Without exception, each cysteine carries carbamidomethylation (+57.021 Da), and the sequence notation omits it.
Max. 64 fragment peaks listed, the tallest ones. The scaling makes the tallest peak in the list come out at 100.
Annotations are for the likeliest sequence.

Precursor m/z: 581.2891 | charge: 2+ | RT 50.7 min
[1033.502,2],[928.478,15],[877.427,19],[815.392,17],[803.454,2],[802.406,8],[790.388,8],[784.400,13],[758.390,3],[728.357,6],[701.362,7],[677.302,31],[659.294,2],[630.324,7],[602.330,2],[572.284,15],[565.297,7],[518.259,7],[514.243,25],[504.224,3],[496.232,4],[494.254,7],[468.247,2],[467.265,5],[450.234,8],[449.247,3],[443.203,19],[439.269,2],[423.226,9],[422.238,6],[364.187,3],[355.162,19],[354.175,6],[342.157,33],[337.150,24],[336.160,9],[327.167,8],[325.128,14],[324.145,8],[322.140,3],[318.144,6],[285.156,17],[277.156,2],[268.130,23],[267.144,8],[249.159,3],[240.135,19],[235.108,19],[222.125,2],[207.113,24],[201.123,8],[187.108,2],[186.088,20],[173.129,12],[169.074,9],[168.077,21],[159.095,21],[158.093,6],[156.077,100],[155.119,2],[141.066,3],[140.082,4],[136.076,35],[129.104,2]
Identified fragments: 156.077: y1, 342.157: y2, 443.203: y3, 514.243: y4, 677.302: y5, 790.388: y6, 877.427: y7, 1033.502: y9, 186.088: b2, 285.156: b3, 324.145: y2-H2O, 496.232: y4-H2O, 659.294: y5-H2O, 168.077: b2-H2O, 267.144: b3-H2O, 268.130: b3-NH3, 354.175: b4-H2O, 355.162: b4-NH3, 467.265: b5-H2O, 468.247: b5-NH3, 630.324: b6-H2O, 701.362: b7-H2O, 802.406: b8-H2O, 158.093: a2, 572.284: parent-H2O++, 173.129: int. SL-CO, 187.108: int. VS, 201.123: int. SL, 207.113: int. YA-CO, 235.108: int. YA, 249.159: int. LY-CO, 277.156: int. LY, 364.187: int. SLY, 136.076: immonium Y, 159.095: immonium W
Matches:
1. QGVSLYATWH, very strong
Theoretical neutral mass: 1160.5615 Da | Precursor mass error: +1.9 ppm | Bonds covered: 9 of 9 | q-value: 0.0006 | Observed mass: 1160.564 Da | Cleavage: one end was not made by the enzyme | Residues the ladder does not order: none

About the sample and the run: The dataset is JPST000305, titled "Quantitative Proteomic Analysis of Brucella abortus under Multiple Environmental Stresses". Species of origin: Brucella abortus. Sample conditions: strain: 104-M; material: cells. Peptides were generated by digestion with trypsin. Instrument of acquisition: Q Exactive.